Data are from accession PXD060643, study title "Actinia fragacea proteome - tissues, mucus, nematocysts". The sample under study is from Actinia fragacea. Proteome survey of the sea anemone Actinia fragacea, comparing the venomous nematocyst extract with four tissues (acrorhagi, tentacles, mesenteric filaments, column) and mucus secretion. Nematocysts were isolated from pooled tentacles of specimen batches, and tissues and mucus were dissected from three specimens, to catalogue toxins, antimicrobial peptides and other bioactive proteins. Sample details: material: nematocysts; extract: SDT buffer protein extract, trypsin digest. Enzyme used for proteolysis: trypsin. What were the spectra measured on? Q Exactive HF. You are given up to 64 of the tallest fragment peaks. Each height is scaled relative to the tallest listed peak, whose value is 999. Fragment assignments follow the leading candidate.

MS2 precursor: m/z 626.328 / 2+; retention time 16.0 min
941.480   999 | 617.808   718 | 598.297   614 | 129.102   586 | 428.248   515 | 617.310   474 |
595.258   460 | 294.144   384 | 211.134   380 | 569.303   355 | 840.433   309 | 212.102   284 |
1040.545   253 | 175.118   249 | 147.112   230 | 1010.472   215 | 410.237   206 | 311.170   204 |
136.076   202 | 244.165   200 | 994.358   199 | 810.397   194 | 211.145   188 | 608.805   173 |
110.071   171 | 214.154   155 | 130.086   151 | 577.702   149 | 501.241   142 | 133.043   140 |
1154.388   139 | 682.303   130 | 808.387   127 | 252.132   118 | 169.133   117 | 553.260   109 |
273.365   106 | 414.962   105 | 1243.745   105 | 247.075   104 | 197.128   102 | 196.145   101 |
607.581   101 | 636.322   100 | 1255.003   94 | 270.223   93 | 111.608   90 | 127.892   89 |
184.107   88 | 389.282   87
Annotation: imm. Y 136.076 | int. PV-28 169.133 | y1 175.118 | a2 184.107 | int. PV 197.128 | b2 212.102 | b3-17 294.144 | b3 311.170 | y3 501.241 | y9^2+ 569.303 | y4 598.297 | precursor-17^2+ 617.808 | y6 840.433 | y7 941.480 | y8 1040.545
Proposed peptide: NPVTNKPYYR - 0.99
Modifications: none; Molecular formula: C57H86N16O16; Calculated monoisotopic mass: 1250.6408 Da; Matched intensity: 43%; Cleavages seen: 7 of 9; Protein: U2 small nuclear ribonucleoprotein A'-like (LOC116293057, A0A6P8HUC4); Observed mass: 1250.641 Da